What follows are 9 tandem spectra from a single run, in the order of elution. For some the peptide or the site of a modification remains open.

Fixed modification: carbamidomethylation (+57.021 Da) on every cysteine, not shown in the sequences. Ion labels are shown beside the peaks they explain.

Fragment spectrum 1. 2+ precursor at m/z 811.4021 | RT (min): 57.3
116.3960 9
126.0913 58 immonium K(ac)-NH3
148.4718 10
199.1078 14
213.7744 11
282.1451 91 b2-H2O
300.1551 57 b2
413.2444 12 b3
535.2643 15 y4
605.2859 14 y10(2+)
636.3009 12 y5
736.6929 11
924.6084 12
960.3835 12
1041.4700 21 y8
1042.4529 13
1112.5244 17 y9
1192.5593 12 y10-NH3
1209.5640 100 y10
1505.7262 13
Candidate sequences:
- EK(ac)LPANQYTWSSR, 0.95
Calculated mass: 1620.7896 Da
Measured neutral mass: 1620.790 Da

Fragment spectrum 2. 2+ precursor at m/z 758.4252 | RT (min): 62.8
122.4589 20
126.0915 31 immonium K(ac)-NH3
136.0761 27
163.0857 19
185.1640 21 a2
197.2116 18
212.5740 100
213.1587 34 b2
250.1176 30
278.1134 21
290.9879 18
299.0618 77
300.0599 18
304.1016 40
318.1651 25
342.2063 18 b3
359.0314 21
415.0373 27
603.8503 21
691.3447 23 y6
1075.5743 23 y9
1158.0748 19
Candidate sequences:
- LVEVIK(ac)TPMTSQK, 0.85
Calculated mass: 1514.8378 Da
Measured neutral mass: 1514.836 Da

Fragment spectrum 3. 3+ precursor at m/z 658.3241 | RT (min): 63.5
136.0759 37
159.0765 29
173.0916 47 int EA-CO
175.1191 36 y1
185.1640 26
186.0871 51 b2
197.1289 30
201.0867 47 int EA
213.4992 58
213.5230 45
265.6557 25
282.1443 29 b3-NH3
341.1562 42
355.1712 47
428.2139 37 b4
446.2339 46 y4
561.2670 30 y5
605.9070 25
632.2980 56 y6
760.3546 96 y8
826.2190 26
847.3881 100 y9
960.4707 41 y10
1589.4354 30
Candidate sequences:
- ANLEK(ac)AQSELSGAADEAAR, 0.99
Calculated mass: 1971.9498 Da
Measured neutral mass: 1971.950 Da

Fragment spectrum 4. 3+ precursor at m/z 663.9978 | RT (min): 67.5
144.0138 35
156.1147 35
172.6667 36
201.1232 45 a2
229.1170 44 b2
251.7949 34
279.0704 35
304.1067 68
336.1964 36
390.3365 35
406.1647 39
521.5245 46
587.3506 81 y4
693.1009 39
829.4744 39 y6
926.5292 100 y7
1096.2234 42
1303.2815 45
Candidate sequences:
- LDADKYENDPELEK(ac)IR, 0.90
Calculated mass: 1988.9691 Da
Measured neutral mass: 1988.972 Da

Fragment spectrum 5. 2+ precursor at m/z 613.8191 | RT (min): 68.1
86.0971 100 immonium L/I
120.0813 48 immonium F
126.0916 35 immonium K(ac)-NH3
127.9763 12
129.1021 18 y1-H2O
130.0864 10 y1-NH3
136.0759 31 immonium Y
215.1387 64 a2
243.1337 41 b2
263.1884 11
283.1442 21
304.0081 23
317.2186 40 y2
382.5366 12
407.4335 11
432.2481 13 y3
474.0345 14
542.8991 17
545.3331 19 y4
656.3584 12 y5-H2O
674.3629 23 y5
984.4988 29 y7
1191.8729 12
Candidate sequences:
- IEFYELDK(ac)K, 0.99
Calculated mass: 1225.6231 Da
Measured neutral mass: 1225.624 Da

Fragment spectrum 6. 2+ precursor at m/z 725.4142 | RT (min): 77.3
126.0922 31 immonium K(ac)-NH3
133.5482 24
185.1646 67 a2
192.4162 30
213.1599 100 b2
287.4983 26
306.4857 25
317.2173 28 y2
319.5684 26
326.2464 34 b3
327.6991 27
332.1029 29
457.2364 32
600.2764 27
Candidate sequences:
- IVLLDSSLEYK(ac)K, 0.80
- IVLLDSSLEYKK(ac), 0.10
Measured neutral mass: 1448.814 Da

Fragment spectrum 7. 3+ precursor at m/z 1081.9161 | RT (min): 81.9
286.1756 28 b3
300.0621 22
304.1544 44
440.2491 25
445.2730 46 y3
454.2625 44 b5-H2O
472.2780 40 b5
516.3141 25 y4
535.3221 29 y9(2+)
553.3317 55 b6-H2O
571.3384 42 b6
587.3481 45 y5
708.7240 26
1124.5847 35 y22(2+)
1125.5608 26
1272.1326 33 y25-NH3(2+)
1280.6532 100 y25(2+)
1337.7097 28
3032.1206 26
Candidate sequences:
- ALTSVVLPSQGPGGASELSSAHQLQQIAAK(ac)QK, 0.90
Calculated mass: 3242.7259 Da
Measured neutral mass: 3242.726 Da

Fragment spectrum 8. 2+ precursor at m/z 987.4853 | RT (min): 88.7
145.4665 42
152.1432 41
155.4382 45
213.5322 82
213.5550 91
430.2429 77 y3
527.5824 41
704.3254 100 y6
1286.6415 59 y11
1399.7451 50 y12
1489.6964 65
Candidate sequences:
- VDSSGEIVELAK(ac)GGCPWK, 0.60
Measured neutral mass: 1972.956 Da

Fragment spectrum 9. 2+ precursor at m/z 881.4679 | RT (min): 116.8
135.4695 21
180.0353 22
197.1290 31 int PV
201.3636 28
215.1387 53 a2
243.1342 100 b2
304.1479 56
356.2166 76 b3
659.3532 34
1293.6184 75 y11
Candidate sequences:
- EILIPVFK(ac)NMADAMK, 0.35
- EILIPVFKNMADAMK(ac), 0.25
Measured neutral mass: 1760.921 Da

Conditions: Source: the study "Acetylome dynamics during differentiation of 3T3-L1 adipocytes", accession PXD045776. Species of origin: Mus musculus. Urea lysis, reduction, alkylation, trypsin digestion; acetyl-lysine peptide immunoaffinity enrichment (PTMScan kit); label-free nano-LC (C18, 170 min gradient) on Q Exactive HF, positive mode, data-dependent top 10 acquisition. Experimental condition: strain: 3T3-L1; material: differentiating adipocyte cells; extract: acetyl-lysine peptide immunoaffinity enrichment. Cleavage enzyme: trypsin. The instrument was Q Exactive HF.